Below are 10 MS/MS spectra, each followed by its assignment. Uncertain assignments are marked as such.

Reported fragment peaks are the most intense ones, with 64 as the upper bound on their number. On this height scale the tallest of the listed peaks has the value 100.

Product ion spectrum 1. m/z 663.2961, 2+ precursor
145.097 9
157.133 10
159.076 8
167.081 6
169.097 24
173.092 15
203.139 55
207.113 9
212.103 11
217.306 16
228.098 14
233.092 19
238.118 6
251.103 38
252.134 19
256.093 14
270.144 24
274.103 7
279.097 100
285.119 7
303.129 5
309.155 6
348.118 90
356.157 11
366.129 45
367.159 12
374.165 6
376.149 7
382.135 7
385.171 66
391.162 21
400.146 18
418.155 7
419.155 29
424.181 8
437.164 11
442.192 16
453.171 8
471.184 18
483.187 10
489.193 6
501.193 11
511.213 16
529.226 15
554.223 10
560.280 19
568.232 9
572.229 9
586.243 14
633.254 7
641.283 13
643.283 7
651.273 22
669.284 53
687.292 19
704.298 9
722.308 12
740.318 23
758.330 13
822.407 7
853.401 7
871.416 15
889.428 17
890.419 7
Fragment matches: y2 +AL at 203.14, y10 at 889.43, b2 +YD at 279.10, b3 +S at 366.13, b4 +A at 437.16, y10-H2O at 871.42, b3-H2O at 348.12, b4-H2O at 419.16, a2 at 251.10, internal PAT-H2O at 252.13, internal DSA-H2O at 256.09, internal PAT at 270.14, internal DSA at 274.10, internal GSGT at 303.13, internal PATD at 385.17, internal PATDG at 442.19, internal PATDGS at 529.23
First choice: YDSAPATDGSGTAL [65%]

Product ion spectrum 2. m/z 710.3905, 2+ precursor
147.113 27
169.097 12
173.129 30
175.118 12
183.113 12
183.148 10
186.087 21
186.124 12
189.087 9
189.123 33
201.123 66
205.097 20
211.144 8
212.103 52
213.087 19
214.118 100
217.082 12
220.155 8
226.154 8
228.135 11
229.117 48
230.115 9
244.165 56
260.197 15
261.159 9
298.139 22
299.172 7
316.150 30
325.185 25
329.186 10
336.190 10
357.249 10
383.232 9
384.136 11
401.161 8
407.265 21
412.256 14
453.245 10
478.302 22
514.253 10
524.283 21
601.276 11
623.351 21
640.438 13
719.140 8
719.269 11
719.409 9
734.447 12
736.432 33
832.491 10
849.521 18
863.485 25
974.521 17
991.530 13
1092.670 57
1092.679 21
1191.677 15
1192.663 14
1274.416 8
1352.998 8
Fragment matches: y1 +K at 147.11, y2 +L at 260.20, y3 +F at 407.27, y4 +A at 478.30, y6 +E[Methyl]I at 734.45, y7 +E at 863.49, b2 +VE at 229.12, b3 +S at 316.15, y8-NH3 at 974.52, b3-H2O at 298.14, a2 at 201.12, internal LQEE[Methyl] at 514.25
First choice: VESLQEE[Methyl]IAFLK [80%]; or VESLQE[Methyl]EIAFLK [5%]
The site of the modification is ambiguous.

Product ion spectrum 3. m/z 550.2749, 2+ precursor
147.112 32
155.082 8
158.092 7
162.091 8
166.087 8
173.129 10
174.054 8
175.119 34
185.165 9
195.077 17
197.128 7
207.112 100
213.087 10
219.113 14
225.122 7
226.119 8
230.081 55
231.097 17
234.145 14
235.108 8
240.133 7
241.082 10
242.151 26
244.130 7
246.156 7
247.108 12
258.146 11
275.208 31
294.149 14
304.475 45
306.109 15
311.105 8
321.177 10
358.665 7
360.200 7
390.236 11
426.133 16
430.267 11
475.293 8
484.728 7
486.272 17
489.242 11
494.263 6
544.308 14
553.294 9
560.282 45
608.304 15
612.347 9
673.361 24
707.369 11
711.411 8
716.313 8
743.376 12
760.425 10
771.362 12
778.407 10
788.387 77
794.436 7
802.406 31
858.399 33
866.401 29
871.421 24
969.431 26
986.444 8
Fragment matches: y1 +K at 147.11, y2 +K at 275.21, y3 +D at 390.24, y4 +Y at 553.29, y5 +W[Trp->Kynurenin] at 743.38, y6 +D at 858.40, y7 +Q at 986.44, b2 +IQ at 242.15, y7-NH3 at 969.43, y7-H2O++ at 484.73, b2-NH3 at 225.12
First choice: IQDW[Trp->Kynurenin]YDKK [90%]
Mods: oxidation to kynurenine on W4; Formula: C50H74N12O16; Cleavages seen: 7 of 7; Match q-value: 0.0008

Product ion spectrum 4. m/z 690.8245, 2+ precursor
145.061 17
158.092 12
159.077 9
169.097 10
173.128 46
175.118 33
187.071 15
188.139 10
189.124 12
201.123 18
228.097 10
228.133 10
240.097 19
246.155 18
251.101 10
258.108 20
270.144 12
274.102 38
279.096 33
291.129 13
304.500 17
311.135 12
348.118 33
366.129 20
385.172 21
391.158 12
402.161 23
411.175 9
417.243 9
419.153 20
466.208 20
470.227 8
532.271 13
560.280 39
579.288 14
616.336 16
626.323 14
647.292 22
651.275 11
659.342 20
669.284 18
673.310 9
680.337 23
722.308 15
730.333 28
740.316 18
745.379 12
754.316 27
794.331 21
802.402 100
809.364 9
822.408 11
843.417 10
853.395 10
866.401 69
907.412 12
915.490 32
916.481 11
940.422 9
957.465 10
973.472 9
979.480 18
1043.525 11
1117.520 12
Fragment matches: y1 +R at 175.12, y4 +GM[Oxidation]S at 466.21, y5 +L at 579.29, y6 +T at 680.34, y8 +GE at 866.40, y9 +L at 979.48, b2 +SG at 145.06, b3 +E at 274.10, b4 +Q at 402.16, y1-NH3 at 158.09, y6-CH4SO at 616.34, y7-CH4SO at 745.38, y8-CH4SO at 802.40, y9-CH4SO at 915.49
First choice: SGEQLGETLGM[Oxidation]SR [99%]
Mods: oxidation on M11; Formula: C54H93N17O23S; Cleavages seen: 8 of 12; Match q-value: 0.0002

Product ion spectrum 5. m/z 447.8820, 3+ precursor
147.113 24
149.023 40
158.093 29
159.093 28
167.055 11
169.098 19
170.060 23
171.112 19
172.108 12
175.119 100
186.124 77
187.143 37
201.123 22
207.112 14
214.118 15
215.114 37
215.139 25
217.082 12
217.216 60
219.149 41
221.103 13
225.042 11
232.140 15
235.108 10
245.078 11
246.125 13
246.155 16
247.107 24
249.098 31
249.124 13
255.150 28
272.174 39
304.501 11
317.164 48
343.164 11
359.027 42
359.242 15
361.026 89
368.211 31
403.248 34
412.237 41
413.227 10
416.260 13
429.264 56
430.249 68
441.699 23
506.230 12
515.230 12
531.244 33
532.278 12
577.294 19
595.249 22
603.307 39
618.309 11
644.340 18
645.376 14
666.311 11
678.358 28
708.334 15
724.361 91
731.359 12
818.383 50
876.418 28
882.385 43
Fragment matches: y1 +K at 147.11, y5 at 666.31, y7 +SE at 882.39, y7++ at 441.70, y8++ +F at 515.23, b2 +NV at 214.12, y6-CH4SO at 731.36, y7-CH4SO at 818.38, y8-H2O++ at 506.23, a2 at 186.12
First choice: NVVFSEDEM[Oxidation]KK [55%]

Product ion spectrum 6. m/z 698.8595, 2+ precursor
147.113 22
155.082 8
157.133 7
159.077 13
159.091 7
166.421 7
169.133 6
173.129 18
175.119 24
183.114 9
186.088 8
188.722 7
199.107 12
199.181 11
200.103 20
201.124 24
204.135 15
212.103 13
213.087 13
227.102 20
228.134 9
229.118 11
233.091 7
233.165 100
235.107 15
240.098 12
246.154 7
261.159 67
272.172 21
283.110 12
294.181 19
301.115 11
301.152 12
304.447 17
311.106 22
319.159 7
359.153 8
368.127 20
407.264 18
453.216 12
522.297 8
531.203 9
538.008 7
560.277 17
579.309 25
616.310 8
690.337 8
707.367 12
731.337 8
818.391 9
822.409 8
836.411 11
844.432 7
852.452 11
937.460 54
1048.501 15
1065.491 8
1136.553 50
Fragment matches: y1 +K at 147.11, y2 +F at 294.18, y3 +I at 407.26, y4 +D at 522.30, y5 +G at 579.31, y6 +Q at 707.37, y7 +E at 836.41, y8 +T at 937.46, y10 +AQ at 1136.55, b2 +FL at 261.16, b6 at 690.34, b7 +Q at 818.39, y9-NH3 at 1048.50, y10-NH3++ at 560.28, y11-H2O++ at 616.31, a2 at 233.17, internal QG at 186.09, internal AQ at 200.10, internal DI-CO at 201.12, internal DI at 229.12, internal QGD at 301.12, internal AQT at 301.15, internal QTE at 359.15
First choice: FLAQTEQGDIFK [99%]
Mods: none; Formula: C64H97N15O20; Cleavages seen: 9 of 11; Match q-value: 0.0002

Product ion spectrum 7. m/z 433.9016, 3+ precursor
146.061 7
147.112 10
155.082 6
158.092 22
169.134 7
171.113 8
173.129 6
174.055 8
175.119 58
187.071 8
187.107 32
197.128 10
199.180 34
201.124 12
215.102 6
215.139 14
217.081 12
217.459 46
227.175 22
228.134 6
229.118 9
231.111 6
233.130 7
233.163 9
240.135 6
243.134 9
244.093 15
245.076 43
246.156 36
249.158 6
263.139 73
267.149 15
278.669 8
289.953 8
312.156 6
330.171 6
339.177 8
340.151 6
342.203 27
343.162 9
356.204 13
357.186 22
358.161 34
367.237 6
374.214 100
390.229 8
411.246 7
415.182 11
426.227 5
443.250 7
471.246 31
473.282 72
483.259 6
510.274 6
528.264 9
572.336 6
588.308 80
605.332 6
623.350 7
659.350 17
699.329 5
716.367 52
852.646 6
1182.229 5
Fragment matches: y1 +R at 175.12, y2 +A at 246.16, y3 +Q at 374.21, y4 +V at 473.28, y5 +D at 588.31, y6 +A at 659.35, y7 +G at 716.37, b2 +IL at 227.18, b3 +D at 342.20, b4 +E at 471.25, y1-NH3 at 158.09, y3-H2O at 356.20, y3-NH3 at 357.19, y10-H2O++ at 528.26, a2 at 199.18, a4 at 443.25, internal IG at 171.11, internal AD at 187.07, internal DV-CO at 187.11, internal LD-CO at 201.12, internal DV at 215.10, internal EI-CO at 215.14, internal DE-CO at 217.08, internal VQ at 228.13, internal LD at 229.12, internal EI at 243.13, internal GAD at 244.09, internal DE at 245.08, internal LDE-H2O at 340.15, internal DVQ at 343.16, internal LDE at 358.16, internal DEIG at 415.18
First choice: ILDEIGADVQAR [99%]
Mods: none; Formula: C55H94N16O20; Cleavages seen: 10 of 11; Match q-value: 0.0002

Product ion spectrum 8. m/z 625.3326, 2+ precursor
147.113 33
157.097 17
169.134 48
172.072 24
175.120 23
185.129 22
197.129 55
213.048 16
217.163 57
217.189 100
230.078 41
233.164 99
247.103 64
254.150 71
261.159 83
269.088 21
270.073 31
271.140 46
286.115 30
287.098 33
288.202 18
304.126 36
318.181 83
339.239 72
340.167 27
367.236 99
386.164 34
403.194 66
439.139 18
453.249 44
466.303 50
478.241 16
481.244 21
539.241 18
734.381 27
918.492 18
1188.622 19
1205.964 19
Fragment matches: y2 +NN at 247.10, y3 +G at 304.13, y4 +V at 403.19, b2 +IF at 261.16, b3 +G at 318.18, b4 +Y at 481.24, b7 +PVG at 734.38, y2-NH3 at 230.08, y3-H2O at 286.12, y3-NH3 at 287.10, y4-NH3 at 386.16, a2 at 233.16, a4 at 453.25, internal PVG at 254.15, internal VGN at 271.14, internal PVGI at 367.24, internal PVGIV at 466.30
First choice: IFGYPVGIVGNN [99%]
Mods: none; Formula: C59H88N14O16; Cleavages seen: 7 of 11; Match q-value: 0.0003

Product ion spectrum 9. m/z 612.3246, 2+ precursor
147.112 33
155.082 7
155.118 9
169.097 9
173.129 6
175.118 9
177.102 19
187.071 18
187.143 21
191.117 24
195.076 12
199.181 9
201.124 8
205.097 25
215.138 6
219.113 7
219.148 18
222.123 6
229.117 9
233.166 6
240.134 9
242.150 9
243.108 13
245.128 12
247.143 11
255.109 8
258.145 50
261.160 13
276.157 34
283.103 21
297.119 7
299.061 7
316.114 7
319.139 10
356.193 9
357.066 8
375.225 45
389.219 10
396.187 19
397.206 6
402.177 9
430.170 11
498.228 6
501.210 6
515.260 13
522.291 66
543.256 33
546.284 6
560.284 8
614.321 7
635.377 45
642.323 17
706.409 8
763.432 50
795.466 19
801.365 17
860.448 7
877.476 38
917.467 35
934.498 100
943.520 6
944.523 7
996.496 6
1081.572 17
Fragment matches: y1 +K at 147.11, y2 +E at 276.16, y3 +V at 375.23, y4 +F at 522.29, y5 +L at 635.38, y6 +A at 706.41, y7 +G at 763.43, y8 +N at 877.48, y9 +G at 934.50, y10 +F at 1081.57, y2-H2O at 258.15, y8-NH3 at 860.45, y9-NH3 at 917.47, b6-NH3 at 501.21, internal FG-CO at 177.10, internal AF-CO at 191.12, internal VE-CO at 201.12, internal FG at 205.10, internal AF at 219.11, internal FV-CO at 219.15, internal VE at 229.12, internal LF-CO at 233.17, internal GAL at 242.15, internal NGA at 243.11, internal FV at 247.14, internal LF at 261.16, internal FGN at 319.14, internal NGAL at 356.19, internal GALF at 389.22
First choice: AAFGNGALFVEK [99%]
Mods: none; Formula: C57H86N14O16; Cleavages seen: 10 of 11; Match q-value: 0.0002

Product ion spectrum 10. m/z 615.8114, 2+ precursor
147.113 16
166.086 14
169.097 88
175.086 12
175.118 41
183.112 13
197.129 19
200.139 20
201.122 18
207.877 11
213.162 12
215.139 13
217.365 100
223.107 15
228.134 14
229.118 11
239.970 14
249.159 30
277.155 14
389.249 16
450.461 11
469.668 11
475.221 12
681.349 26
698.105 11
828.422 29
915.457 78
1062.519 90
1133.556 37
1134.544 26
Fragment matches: y1 +R at 175.12, y3 +TL at 389.25, y5 +YE at 681.35, y6 +F at 828.42, y7 +S at 915.46, y8 +F at 1062.52, y9 +A at 1133.56, b2 +PA at 169.10, internal TL-H2O at 197.13, internal TL at 215.14
First choice: PAFSFYETLR [99%]
Mods: none; Formula: C59H83N13O16; Cleavages seen: 7 of 9; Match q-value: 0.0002

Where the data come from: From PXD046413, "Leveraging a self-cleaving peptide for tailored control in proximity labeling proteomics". Organism of origin: Homo sapiens. Peptides were generated by digestion with trypsin. Acquisition was done on Q Exactive HF. Where isotope peaks gave a fragment's charge, it was converted to its singly charged m/z.